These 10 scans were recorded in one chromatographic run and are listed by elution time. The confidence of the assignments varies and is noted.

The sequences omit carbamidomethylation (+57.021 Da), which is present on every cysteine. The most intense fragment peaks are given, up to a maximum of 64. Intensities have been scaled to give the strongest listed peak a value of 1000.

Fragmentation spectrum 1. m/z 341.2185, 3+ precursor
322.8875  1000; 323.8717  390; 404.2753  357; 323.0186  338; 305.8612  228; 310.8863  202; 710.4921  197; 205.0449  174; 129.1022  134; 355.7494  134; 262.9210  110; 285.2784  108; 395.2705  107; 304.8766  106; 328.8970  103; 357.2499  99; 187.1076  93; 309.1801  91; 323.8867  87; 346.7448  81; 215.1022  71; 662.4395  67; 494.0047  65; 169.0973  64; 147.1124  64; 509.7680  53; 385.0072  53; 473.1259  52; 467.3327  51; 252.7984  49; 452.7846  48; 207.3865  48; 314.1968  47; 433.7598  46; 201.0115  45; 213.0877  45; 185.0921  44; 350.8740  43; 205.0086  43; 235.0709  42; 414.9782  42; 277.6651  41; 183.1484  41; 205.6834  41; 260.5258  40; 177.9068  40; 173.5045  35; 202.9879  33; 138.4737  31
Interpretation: VDPPKKPLK
Estimated confidence: 70%
Close rivals: something unlisted (prob. 30%)
Explained peaks: {"129.1022": "y1-H2O", "147.1124": "y1", "187.1076": "a2", "215.1022": "b2", "355.7494": "y6 2+", "357.2499": "y3", "404.2753": "y7 2+", "452.7846": "y8-H2O 2+", "467.3327": "y4-H2O", "710.4921": "y6"}

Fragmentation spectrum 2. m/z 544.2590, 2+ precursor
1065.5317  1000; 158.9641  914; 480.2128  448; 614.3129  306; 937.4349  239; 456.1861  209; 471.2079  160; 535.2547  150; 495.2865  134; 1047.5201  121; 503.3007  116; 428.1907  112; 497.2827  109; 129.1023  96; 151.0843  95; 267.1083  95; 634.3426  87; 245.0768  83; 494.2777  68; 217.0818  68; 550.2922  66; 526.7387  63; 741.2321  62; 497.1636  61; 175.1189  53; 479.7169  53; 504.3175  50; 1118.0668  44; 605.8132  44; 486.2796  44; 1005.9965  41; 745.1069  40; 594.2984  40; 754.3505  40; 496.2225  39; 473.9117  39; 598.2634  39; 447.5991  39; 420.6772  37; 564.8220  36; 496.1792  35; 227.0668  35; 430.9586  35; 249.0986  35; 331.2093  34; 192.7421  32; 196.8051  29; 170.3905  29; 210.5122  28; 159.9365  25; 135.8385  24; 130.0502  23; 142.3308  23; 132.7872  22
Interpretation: no reliable match

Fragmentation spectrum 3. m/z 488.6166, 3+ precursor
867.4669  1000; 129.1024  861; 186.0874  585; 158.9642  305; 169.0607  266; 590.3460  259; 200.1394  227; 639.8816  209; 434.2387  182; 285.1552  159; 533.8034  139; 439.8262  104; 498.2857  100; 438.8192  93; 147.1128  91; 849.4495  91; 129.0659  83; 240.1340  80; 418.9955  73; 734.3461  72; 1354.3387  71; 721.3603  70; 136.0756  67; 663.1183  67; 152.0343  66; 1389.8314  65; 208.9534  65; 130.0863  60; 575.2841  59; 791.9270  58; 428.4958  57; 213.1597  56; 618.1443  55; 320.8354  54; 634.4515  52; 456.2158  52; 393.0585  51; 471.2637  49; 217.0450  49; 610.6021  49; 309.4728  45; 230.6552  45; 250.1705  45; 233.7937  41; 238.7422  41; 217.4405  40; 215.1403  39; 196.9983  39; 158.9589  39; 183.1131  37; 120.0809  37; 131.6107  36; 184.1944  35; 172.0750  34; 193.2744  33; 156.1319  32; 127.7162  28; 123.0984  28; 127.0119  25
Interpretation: GQVLAKPGSIQTHK
Estimated confidence: 45%
Close rivals: GQVLAKPGSLQTHK (prob. 45%)
Explained peaks (top candidate): {"129.1024": "y1-H2O", "130.0863": "y1-NH3", "147.1128": "y1", "169.0607": "b2-NH3", "186.0874": "b2", "200.1394": "int AK", "213.1597": "int VL", "285.1552": "b3", "434.2387": "y8 2+", "498.2857": "y9 2+", "533.8034": "y10 2+", "590.3460": "y11 2+", "639.8816": "y12 2+", "867.4669": "y8"}

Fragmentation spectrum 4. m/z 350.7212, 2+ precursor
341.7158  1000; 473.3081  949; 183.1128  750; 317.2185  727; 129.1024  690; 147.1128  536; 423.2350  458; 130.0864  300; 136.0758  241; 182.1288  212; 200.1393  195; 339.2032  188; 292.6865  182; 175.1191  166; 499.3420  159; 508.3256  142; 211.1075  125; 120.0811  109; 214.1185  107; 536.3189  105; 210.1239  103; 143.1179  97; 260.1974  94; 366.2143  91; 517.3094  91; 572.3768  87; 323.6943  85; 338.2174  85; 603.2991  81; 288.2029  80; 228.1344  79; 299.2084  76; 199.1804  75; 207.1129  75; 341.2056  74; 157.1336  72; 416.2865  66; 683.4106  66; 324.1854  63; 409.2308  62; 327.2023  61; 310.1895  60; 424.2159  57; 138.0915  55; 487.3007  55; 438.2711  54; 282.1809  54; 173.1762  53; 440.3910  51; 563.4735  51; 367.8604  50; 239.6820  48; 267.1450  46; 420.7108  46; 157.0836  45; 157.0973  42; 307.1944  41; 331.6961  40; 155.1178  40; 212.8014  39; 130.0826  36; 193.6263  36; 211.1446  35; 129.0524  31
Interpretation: QVGGVLK
Estimated confidence: 60%
Close rivals: QVGVGLK (prob. 20%); something unlisted (prob. 20%)
Explained peaks (top candidate): {"129.1024": "y1-H2O", "130.0864": "y1-NH3", "147.1128": "y1", "157.0973": "int VG", "200.1393": "a2", "210.1239": "b2-H2O", "211.1075": "b2-NH3", "214.1185": "int VGG", "228.1344": "b2", "260.1974": "y2", "267.1450": "b3-H2O", "327.2023": "int GGVL", "341.7158": "precursor-H2O 2+", "416.2865": "y4", "423.2350": "b5-H2O", "424.2159": "b5-NH3", "473.3081": "y5", "536.3189": "b6-H2O", "572.3768": "y6"}

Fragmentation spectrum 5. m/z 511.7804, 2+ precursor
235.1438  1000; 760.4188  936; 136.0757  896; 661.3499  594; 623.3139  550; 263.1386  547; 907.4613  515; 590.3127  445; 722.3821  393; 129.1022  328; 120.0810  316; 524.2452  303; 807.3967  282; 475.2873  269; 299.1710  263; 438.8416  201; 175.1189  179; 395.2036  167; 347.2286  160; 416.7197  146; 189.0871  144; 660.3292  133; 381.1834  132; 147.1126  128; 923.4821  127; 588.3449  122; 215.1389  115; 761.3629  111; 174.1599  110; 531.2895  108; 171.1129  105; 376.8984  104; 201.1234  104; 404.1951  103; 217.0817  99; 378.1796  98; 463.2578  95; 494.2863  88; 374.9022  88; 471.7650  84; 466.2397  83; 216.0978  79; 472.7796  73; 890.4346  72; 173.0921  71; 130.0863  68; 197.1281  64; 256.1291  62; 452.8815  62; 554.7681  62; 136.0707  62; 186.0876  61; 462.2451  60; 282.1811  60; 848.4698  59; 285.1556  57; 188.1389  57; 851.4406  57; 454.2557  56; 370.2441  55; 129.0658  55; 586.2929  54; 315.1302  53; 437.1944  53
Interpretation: VYIGDAGLSK
Estimated confidence: 80%
Close rivals: something unlisted (prob. 20%)
Explained peaks: {"129.1022": "y1-H2O", "130.0863": "y1-NH3", "136.0757": "Imm-Y", "147.1126": "y1", "235.1438": "a2", "263.1386": "b2", "347.2286": "y3", "462.2451": "y9 2+", "475.2873": "y5", "590.3127": "y6", "760.4188": "y8", "923.4821": "y9"}

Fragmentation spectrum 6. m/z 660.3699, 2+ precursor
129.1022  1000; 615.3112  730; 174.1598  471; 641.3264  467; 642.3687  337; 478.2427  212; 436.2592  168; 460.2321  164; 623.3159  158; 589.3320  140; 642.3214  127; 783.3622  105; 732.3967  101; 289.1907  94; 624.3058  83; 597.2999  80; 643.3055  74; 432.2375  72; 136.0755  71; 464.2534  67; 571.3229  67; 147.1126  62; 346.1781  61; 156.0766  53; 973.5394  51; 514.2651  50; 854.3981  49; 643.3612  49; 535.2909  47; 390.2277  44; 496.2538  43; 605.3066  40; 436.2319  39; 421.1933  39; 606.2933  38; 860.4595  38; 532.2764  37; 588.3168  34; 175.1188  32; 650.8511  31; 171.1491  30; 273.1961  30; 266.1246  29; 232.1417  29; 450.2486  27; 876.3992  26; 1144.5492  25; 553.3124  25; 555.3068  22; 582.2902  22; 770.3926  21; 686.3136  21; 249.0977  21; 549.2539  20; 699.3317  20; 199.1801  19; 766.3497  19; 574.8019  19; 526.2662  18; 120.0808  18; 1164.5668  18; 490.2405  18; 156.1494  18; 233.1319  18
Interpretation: none found

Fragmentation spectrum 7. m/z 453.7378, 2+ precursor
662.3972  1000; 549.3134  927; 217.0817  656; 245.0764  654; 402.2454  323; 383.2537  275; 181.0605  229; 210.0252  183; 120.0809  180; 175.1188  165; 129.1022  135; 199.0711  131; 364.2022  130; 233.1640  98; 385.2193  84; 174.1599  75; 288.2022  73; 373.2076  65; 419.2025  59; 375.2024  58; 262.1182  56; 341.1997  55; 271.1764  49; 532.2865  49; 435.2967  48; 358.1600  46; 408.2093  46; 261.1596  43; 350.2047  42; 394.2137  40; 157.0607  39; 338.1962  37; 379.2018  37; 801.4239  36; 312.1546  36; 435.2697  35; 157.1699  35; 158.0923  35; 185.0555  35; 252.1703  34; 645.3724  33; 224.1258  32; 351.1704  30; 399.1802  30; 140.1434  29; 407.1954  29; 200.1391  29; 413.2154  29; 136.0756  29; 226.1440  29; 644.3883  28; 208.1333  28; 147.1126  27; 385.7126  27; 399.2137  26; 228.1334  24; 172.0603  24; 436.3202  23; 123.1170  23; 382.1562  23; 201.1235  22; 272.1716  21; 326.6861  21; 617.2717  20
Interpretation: DELFNLR
Estimated confidence: 90%
Explained peaks: {"120.0809": "Imm-F", "158.0923": "y1-NH3", "175.1188": "y1", "200.1391": "int NL-CO", "217.0817": "a2", "228.1334": "int NL", "233.1640": "int LF-CO", "245.0764": "b2", "261.1596": "int LF", "262.1182": "int FN", "271.1764": "y2-NH3", "288.2022": "y2", "358.1600": "b3", "375.2024": "int LFN", "385.2193": "y3-NH3", "402.2454": "y3", "532.2865": "y4-NH3", "549.3134": "y4", "645.3724": "y5-NH3", "662.3972": "y5"}

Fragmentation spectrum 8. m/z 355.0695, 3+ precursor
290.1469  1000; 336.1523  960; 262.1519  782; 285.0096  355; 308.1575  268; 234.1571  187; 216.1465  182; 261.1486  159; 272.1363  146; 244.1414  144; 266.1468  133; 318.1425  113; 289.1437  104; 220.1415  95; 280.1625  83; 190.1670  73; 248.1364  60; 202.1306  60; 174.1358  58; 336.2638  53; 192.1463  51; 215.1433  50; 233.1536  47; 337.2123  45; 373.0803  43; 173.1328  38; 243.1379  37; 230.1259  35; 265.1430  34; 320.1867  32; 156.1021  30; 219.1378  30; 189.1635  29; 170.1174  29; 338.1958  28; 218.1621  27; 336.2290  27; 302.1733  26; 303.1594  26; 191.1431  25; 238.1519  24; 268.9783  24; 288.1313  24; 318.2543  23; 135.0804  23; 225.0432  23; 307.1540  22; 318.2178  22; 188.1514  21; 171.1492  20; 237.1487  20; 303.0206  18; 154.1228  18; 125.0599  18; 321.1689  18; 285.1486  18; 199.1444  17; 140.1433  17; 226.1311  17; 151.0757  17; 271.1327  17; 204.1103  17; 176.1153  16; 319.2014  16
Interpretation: not identified

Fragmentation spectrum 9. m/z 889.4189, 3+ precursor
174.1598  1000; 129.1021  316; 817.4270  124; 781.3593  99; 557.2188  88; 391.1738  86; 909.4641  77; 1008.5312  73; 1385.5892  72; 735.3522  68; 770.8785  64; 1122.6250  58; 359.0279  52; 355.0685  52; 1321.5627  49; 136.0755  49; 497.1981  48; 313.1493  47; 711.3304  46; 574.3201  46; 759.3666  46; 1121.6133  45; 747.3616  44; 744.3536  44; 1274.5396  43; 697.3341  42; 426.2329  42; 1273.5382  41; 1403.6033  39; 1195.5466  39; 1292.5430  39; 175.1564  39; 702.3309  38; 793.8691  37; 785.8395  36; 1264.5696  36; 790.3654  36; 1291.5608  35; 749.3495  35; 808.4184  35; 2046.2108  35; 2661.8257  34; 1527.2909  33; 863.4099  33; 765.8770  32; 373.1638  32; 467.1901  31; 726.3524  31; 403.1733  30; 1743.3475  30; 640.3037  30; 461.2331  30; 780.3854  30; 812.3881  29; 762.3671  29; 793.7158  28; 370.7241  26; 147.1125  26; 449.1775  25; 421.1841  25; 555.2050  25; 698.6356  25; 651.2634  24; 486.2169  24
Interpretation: unidentified

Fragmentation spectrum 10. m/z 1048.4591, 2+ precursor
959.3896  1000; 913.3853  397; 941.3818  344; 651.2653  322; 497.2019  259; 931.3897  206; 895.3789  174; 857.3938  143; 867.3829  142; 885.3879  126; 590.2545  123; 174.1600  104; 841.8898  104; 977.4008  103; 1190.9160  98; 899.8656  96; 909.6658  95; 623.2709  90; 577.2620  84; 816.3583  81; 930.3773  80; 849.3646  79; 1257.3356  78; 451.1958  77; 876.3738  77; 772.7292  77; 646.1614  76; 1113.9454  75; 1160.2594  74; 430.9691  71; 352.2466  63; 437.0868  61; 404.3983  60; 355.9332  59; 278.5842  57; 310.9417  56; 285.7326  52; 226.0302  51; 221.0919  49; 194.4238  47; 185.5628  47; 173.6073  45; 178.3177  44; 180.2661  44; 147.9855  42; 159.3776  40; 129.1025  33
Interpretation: not identified

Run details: For digestion, trypsin was used. Spectrometer: Q Exactive HF.